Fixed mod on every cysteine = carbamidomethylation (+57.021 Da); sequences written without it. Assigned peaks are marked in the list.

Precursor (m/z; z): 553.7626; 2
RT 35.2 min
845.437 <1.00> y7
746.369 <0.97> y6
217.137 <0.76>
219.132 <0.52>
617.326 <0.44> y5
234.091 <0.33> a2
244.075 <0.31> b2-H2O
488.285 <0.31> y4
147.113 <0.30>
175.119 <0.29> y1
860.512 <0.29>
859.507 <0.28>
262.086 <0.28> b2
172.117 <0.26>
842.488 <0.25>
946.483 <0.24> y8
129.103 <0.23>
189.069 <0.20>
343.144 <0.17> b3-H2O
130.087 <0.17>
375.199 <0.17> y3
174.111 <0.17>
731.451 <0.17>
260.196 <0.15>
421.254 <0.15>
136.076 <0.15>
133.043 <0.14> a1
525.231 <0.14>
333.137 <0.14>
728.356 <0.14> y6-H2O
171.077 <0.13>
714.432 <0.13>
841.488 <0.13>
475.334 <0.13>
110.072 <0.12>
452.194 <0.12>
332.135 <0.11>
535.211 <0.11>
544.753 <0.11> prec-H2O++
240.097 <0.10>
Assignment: CTVEELAER
How sure: 99%
Runners-up: none close
Formula: C44H75N13O18S; Monoisotopic mass: 1105.5074 Da; Mass error: +3.0 ppm; Matched intensity: 48%; Bonds covered: 7 of 8; Precursor neutral mass: 1105.511 Da

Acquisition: This sample is of Moorella thermoacetica ATCC 39073 origin. Recorded for this sample: strain: ATCC 39073. Enzyme: trypsin. Spectra were acquired by HCD fragmentation; the instrument was Orbitrap Fusion Lumos.